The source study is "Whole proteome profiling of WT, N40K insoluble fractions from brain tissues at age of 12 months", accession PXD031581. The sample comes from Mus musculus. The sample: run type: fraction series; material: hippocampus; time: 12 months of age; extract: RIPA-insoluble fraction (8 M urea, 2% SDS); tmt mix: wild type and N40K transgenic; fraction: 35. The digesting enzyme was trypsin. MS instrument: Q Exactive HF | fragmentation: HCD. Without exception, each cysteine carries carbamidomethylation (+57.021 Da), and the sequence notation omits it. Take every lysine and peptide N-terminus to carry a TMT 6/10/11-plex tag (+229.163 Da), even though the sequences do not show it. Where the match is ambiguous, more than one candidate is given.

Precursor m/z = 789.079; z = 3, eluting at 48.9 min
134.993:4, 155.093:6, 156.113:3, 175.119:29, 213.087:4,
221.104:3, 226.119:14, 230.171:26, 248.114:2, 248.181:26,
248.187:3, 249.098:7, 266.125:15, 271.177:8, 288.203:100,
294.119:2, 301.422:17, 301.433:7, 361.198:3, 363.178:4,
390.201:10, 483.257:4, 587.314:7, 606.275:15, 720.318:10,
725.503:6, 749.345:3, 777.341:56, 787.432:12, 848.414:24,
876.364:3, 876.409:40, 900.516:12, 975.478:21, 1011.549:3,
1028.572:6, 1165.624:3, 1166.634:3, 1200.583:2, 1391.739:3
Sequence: CTDNGVVPQHQLSISPDIR (confidence 99%)
PTMs: only the fixed ones | Formula: C97[13C]4H166N29[15N]O33S | Calculated mass: 2364.2059 Da | Explained intensity: 82% | Bonds covered: 13 of 18 | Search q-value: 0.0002 | Taxon: Mus musculus | Precursor neutral mass: 2364.215 Da
Assignments: 175.119 y1, 213.087 internal PD, 226.119 internal PQ, 230.171 whole tag, 266.125 internal QH, 271.177 y2-17, 288.203 y2, 363.178 internal PQH, 390.201 b1, 483.257 y4-17, 587.314 y5, 606.275 b3, 720.318 b4, 749.345 a5, 777.341 b5, 787.432 y7, 848.414 a6, 876.409 b6, 900.516 y8, 975.478 b7, 1011.549 y9-17, 1028.572 y9, 1165.624 y10, 1166.634 y10 isotope, 1200.583 b9